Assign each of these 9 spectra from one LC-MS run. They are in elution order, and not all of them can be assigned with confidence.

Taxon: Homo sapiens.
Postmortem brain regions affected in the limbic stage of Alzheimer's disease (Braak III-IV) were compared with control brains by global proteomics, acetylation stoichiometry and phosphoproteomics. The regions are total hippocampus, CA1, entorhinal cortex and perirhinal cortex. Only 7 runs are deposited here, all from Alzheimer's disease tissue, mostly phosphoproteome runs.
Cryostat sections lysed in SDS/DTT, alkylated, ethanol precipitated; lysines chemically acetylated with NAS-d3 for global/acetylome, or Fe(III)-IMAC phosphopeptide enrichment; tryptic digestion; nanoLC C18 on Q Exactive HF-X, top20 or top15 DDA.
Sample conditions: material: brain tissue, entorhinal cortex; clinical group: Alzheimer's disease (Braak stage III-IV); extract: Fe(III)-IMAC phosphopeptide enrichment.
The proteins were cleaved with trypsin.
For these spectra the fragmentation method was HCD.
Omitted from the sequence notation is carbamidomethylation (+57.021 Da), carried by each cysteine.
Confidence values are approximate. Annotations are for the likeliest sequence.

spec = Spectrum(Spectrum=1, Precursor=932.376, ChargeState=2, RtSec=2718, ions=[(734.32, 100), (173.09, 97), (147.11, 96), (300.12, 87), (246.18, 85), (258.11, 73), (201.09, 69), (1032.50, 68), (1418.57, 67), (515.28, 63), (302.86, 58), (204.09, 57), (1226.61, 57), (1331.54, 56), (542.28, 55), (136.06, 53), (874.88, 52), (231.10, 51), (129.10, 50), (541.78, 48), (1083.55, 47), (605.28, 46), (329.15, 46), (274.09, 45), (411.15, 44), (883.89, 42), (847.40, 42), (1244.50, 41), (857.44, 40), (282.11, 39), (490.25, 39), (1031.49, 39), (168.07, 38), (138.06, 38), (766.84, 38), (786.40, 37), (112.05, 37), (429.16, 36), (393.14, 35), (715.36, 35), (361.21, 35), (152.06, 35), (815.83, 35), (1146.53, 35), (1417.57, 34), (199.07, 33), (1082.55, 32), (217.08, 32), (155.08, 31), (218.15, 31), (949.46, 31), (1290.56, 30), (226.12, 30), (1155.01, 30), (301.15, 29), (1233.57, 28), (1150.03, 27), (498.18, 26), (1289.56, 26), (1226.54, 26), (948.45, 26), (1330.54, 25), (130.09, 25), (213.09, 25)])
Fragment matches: {"y1 +K": 147.11, "y2 +V": 246.18, "y3 +D": 361.21, "y4 +E": 490.25, "y5 +D": 605.28, "y6 +E": 734.32, "y7 +I": 847.40, "y8 +T": 948.45, "y11 +SNT[+79.9663]": 1330.54, "y12 +S": 1417.57, "b2 +ES": 217.08, "y1-18": 129.10, "y1-17": 130.09, "y9-98": 1031.49, "b2-18": 199.07, "b3-18": 300.12, "b4-18": 429.16}
Interpretation: ESTESSNT[+79.9663]TIEDEDVK
ID confidence: likely
Competing matches: ESTESS[+79.9663]NTTIEDEDVK (long shot)
The peaks do not settle the modification site.

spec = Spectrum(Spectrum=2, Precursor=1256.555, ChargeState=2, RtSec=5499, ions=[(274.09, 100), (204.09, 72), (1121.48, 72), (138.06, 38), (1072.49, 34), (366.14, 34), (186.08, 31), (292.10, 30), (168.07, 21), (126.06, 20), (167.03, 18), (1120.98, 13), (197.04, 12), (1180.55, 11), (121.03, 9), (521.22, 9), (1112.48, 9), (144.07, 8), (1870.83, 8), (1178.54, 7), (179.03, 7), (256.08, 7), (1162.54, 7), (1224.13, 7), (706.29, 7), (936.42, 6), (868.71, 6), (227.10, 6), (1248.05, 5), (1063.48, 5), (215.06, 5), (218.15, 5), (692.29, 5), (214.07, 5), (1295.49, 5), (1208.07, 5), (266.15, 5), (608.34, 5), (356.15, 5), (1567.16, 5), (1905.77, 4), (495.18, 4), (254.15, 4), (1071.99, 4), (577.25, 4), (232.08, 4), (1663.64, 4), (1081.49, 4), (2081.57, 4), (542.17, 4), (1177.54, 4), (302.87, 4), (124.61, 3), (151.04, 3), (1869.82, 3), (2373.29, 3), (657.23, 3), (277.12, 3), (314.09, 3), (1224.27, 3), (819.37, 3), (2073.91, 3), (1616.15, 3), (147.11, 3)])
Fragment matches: {"y1 +K": 147.11, "y2 +A": 218.15, "y5 +DED": 577.25, "y6 +E": 706.29, "y7 +I": 819.37, "y21^2": 1120.98, "b7": 608.34, "y21-98^2": 1071.99, "b3-18": 254.15, "p-17^2": 1248.05}
Interpretation: GTLPPAALESSDSANTT[+79.9663]IEDEDAK
ID confidence: toss-up
Competing matches: GTLPPAALESSDSANT[+79.9663]TIEDEDAK (long shot); GTLPPAALESSDS[+79.9663]ANTTIEDEDAK (long shot)
The peaks do not settle the modification site.

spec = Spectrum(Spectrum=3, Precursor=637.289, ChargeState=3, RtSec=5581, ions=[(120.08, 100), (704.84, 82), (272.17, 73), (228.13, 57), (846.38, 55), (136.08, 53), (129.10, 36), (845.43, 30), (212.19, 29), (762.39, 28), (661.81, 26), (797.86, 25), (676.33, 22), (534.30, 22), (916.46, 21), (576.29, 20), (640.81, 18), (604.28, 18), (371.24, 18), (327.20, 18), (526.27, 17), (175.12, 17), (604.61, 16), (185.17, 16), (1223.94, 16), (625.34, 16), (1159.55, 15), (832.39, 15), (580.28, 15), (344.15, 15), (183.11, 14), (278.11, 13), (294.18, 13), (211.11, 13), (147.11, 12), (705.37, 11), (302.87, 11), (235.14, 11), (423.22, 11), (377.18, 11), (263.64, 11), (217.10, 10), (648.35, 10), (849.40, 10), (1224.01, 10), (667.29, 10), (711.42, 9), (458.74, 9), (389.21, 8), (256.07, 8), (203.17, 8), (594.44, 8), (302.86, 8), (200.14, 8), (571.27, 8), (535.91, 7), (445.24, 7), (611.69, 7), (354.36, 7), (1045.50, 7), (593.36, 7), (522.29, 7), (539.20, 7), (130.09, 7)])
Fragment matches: {"y1 +R": 175.12, "y2 +P": 272.17, "y3 +V": 371.24, "y4 +Y": 534.30, "y5 +N": 648.35, "y6 +G": 705.37, "y7 +G": 762.39, "b2 +IN": 228.13, "b3 +V": 327.20, "y8-98": 845.43, "y8-98^2": 423.22, "y9-98": 916.46, "y9-98^2": 458.74, "y10-98": 1045.50, "y11-98": 1159.55, "y11-98^2": 580.28, "y12-98^2": 661.81, "b2-17": 211.11, "a2": 200.14, "int NVY": 377.18, "Imm-Y": 136.08}
Interpretation: INVYYNEAT[+79.9663]GGNYVPR
ID confidence: near certain
Competing matches: none close

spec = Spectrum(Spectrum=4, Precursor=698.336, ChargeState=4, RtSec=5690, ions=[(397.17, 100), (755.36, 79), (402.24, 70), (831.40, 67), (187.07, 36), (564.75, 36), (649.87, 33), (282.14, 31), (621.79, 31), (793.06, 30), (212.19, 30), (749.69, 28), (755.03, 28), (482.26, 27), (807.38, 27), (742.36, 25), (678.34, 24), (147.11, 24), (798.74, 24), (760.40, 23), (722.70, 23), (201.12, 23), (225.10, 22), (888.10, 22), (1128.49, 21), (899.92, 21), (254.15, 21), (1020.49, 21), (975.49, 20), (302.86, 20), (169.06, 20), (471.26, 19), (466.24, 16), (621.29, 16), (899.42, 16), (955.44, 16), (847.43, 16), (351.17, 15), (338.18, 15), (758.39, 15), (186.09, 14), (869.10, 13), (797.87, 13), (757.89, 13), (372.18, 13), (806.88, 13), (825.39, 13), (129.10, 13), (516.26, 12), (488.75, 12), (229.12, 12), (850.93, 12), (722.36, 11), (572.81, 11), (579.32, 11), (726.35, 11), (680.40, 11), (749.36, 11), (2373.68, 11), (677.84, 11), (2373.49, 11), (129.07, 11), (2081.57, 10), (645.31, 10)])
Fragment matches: {"y1 +K": 147.11, "y4 +PGT": 402.24, "y10": 1128.49, "y10^2": 564.75, "y11^2 +L": 621.29, "y12^2 +L": 677.84, "y13^2 +E": 742.36, "y14^2 +E": 806.88, "y16^2 +GQ": 899.42, "y20^3": 755.03, "b2 +EG": 187.07, "y1-18": 129.10, "y5-98": 471.26, "y14-98^2": 757.89, "y14-18^2": 797.87, "b2-18": 169.06, "b3-18": 282.14, "b4-18": 397.17, "b8-18": 847.43, "b9-18": 975.49, "b12-18^2": 645.31, "int ISH": 338.18, "int EEL": 372.18, "int SHLQ": 466.24, "y14-98^2+i": 758.39, "y16^2+i": 899.92}
Interpretation: EGLDISHLQGQEELLSSQEKS[+79.9663]PGTK
ID confidence: very likely
Competing matches: none close

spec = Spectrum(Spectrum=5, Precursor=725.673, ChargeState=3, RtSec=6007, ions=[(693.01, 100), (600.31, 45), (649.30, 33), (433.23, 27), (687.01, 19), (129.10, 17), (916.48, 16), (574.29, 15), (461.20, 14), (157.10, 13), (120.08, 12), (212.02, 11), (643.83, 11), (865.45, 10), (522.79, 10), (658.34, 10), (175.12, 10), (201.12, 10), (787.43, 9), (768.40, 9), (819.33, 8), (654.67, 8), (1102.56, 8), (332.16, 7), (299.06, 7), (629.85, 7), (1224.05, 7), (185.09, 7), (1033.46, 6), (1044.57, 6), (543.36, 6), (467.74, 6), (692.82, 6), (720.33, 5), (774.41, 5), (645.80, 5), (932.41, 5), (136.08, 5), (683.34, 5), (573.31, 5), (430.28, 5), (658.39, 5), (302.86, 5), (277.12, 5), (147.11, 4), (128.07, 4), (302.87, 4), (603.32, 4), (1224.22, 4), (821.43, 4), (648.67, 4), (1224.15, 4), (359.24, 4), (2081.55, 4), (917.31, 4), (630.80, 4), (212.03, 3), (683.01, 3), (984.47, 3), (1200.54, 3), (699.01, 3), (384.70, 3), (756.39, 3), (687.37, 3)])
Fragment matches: {"y1 +R": 175.12, "y3 +AL": 359.24, "y4 +A": 430.28, "y5 +L": 543.36, "y6 +D": 658.39, "y7 +E": 787.43, "y8 +E": 916.48, "y9 +K": 1044.57, "y9^2": 522.79, "y10^2 +T": 573.31, "y11^2 +L": 629.85, "y12^2 +D": 687.37, "b7": 917.31, "b7-98": 819.33, "b8-98": 932.41, "b9-98": 1033.46, "b11-98^2": 645.80, "p-98^3": 693.01, "Imm-F": 120.08}
Interpretation: DSS[+79.9663]REFDLTKEEDLAALR
ID confidence: toss-up
Competing matches: DS[+79.9663]SREFDLTKEEDLAALR (toss-up)
The peaks do not settle the modification site.

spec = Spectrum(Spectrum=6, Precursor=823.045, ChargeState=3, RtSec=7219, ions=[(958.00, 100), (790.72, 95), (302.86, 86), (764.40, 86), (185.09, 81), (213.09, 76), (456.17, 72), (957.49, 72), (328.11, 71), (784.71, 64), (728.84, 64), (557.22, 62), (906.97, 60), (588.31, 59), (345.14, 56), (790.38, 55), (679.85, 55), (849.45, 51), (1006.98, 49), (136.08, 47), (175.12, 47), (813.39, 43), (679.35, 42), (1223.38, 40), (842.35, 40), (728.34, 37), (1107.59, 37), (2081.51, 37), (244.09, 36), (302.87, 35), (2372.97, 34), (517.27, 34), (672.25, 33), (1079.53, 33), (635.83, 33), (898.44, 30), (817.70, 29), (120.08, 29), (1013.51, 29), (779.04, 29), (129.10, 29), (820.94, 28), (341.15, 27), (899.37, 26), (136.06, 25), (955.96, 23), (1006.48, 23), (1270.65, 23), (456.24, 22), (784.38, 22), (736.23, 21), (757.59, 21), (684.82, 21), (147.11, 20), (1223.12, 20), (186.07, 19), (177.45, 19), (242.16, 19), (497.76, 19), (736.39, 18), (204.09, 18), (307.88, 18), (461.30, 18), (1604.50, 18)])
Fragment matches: {"y1 +R": 175.12, "y4 +NVE": 517.27, "y5 +A": 588.31, "y11^2": 684.82, "y12^2 +S": 728.34, "y14^2 +GL": 813.39, "y16^2 +GL": 898.44, "y17^2 +D": 955.96, "y18^2 +T": 1006.48, "b2 +DP": 213.09, "b3 +D": 328.11, "b4 +Q": 456.17, "b5 +T": 557.22, "b6 +D": 672.25, "b8 +GL": 842.35, "b9 +G": 899.37, "y9-98^2": 497.76, "y10-98": 1107.59, "y11-98": 1270.65, "y11-98^2": 635.83, "y12-98^2": 679.35, "y14-98^2": 764.40, "y15-98^2": 820.94, "y16-98^2": 849.45, "y17-98^2": 906.97, "y18-98^2": 957.49, "a2": 185.09, "p-98^3": 790.38, "int DQ": 244.09, "int PDQ": 341.15, "int DQT": 345.14, "Imm-Y": 136.08, "y12-98^2+i": 679.85, "y12^2+i": 728.84, "p-98^3+i": 790.72, "y18-98^2+i": 958.00, "y18^2+i": 1006.98}
Interpretation: DPDQTDGLGLSYLS[+79.9663]SHIANVER
ID confidence: likely
Competing matches: DPDQTDGLGLSYLSS[+79.9663]HIANVER (long shot)
The peaks do not settle the modification site.

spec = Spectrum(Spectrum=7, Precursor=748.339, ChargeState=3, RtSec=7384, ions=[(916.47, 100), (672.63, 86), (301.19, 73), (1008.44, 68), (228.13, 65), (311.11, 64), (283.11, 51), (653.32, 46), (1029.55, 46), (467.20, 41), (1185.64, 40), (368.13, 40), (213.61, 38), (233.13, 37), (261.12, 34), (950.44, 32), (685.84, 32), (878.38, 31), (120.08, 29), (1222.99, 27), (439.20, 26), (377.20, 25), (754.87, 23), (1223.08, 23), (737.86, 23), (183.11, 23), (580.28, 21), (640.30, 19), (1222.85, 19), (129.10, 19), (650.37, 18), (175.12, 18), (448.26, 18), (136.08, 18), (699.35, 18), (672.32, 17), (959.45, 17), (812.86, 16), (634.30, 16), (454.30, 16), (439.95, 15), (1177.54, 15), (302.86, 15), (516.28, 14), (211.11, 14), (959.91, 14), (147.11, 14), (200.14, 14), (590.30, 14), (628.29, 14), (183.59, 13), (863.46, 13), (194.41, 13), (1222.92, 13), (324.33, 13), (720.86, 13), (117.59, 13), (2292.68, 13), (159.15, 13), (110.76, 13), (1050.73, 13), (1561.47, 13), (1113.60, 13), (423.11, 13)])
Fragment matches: {"y1 +K": 147.11, "y3 +TE": 377.20, "y7": 863.46, "y9 +HI": 1113.60, "y11^2 +PC": 685.84, "y13^2 +SS[+79.9663]": 812.86, "y14^2 +M": 878.38, "y15^2 +Y": 959.91, "y16^2 +P": 1008.44, "y16^3": 672.63, "b2 +IN": 228.13, "y1-18": 129.10, "y16-98^2": 959.45, "b2-17": 211.11, "a2": 200.14, "Imm-Y": 136.08}
Interpretation: INPYMSS[+79.9663]PCHIEMILTEK
ID confidence: likely
Competing matches: INPYMS[+79.9663]SPCHIEMILTEK (long shot)
The peaks do not settle the modification site.

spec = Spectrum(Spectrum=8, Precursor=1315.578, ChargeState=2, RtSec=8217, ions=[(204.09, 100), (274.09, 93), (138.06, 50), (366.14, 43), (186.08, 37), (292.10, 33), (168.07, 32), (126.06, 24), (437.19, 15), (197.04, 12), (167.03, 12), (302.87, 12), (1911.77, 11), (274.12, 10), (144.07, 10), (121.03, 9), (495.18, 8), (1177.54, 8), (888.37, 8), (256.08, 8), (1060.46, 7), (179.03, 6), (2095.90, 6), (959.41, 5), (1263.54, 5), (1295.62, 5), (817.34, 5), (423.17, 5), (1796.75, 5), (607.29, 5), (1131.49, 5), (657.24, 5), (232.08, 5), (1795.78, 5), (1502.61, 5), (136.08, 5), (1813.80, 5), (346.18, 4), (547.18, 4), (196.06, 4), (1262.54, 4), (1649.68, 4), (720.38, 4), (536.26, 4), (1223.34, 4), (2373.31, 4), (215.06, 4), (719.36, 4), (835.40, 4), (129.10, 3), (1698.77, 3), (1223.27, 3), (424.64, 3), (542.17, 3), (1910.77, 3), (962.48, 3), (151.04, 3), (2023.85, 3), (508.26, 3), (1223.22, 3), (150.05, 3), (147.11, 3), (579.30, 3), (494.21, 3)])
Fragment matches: {"y1 +K": 147.11, "y7": 817.34, "y8 +A": 888.37, "y9 +A": 959.41, "y10 +T": 1060.46, "y11 +A": 1131.49, "y12 +M": 1262.54, "y17": 1910.77, "y18 +L": 2023.85, "b2 +LC": 274.12, "b3 +Y": 437.19, "b4 +V": 536.26, "b5 +A": 607.29, "b6 +L": 720.38, "b7 +D": 835.40, "y1-18": 129.10, "y7-98": 719.36, "y10-98": 962.48, "y14-17": 1502.61, "a4": 508.26, "a5": 579.30, "Imm-Y": 136.08, "y12+i": 1263.54}
Interpretation: LCYVALDFEQEMATAASSSS[+79.9663]LEK
ID confidence: toss-up
Competing matches: LCYVALDFEQEMATAASSS[+79.9663]SLEK (long shot); LCYVALDFEQEMATAASS[+79.9663]SSLEK (long shot); LCYVALDFEQEMATAAS[+79.9663]SSSLEK (long shot)
The peaks do not settle the modification site.

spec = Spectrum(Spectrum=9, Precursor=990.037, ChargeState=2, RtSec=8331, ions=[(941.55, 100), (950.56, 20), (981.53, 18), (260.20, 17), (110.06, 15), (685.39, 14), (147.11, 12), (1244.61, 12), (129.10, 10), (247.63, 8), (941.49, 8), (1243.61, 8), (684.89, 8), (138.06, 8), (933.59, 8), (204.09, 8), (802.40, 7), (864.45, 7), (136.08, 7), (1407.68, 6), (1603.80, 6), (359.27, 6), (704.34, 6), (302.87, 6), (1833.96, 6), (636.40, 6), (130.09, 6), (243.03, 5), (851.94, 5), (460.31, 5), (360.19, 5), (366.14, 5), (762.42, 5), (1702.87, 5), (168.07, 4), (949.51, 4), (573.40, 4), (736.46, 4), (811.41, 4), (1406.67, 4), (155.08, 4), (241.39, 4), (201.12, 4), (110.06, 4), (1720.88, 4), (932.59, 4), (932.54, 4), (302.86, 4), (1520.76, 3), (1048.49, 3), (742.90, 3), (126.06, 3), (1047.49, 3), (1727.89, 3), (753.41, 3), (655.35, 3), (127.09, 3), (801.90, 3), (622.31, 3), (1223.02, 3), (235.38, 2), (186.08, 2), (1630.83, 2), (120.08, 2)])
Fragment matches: {"y1 +K": 147.11, "y2 +L": 260.20, "y3 +V": 359.27, "y4 +T": 460.31, "y5 +L": 573.40, "y6 +Y": 736.46, "y8 +PV": 932.59, "y11^2 +LRS[+79.9663]": 684.89, "b9": 1047.49, "b11 +PV": 1243.61, "b11^2": 622.31, "b12 +Y": 1406.67, "y1-18": 129.10, "y1-17": 130.09, "b9-98": 949.51, "b14-18^2": 801.90, "b15-17^2": 851.94, "p-17^2": 981.53, "int PVY": 360.19, "Imm-Y": 136.08, "b9+i": 1048.49, "b11+i": 1244.61, "b12+i": 1407.68}
Interpretation: [-17.0265]-QILSADLRS[+79.9663]PVYLTVLK
ID confidence: very likely
Competing matches: none close